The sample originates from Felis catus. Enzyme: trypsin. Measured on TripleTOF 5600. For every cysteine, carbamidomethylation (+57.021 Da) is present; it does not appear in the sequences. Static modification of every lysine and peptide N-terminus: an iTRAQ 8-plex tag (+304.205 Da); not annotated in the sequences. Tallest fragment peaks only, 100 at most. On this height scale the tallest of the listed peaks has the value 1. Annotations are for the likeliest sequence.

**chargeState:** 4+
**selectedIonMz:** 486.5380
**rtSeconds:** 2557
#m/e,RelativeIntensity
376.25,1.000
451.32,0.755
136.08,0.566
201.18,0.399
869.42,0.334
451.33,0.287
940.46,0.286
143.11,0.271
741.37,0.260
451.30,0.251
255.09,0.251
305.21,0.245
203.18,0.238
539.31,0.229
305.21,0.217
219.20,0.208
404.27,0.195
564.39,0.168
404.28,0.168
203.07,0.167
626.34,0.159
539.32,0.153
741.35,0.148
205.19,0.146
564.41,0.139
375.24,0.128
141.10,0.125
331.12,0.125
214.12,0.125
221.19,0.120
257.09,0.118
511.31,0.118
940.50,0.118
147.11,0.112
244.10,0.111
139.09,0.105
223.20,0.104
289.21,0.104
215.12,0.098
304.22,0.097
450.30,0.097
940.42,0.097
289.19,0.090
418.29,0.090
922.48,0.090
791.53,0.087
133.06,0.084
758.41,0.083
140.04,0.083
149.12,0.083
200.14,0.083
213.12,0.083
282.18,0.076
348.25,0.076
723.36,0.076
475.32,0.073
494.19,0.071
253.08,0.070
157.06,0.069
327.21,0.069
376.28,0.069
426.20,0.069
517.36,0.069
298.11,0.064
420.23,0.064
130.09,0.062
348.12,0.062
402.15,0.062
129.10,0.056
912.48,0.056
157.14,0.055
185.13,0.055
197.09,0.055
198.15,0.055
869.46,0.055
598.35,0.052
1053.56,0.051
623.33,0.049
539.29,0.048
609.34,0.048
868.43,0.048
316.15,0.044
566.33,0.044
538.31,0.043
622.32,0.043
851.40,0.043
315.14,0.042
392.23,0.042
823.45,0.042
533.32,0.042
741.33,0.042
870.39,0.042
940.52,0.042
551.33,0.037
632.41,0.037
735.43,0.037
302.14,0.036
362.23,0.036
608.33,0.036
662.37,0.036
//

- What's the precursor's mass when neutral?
  1942.123 Da. Working: subtract the proton mass 1.00728 from the m/z, then multiply by 4.

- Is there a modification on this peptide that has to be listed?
  Modifications to report: none.

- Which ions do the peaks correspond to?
  y1+ 451.32; y2+ 564.41; y4+ 791.53; b1+ 376.25; b2+ 539.31; b3+ 626.34; b4+ 741.37; b5+ 869.42; b6+ 940.46; b7+ 1053.56; b3-H2O+ 608.33; b4-H2O+ 723.36; b6-H2O+ 922.48; a1+ 348.25; a2+ 511.31; a3+ 598.35; internal SDQ 331.12; internal YSDQ 494.19; immonium Y 136.08; whole tag 305.21

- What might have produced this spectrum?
  AYSDQAIVNLLK (near certain, 99%)

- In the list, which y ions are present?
  y1, y2 and y4.

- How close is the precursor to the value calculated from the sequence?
  Since the calculated m/z is 486.5410, the error works out to -6.2 ppm.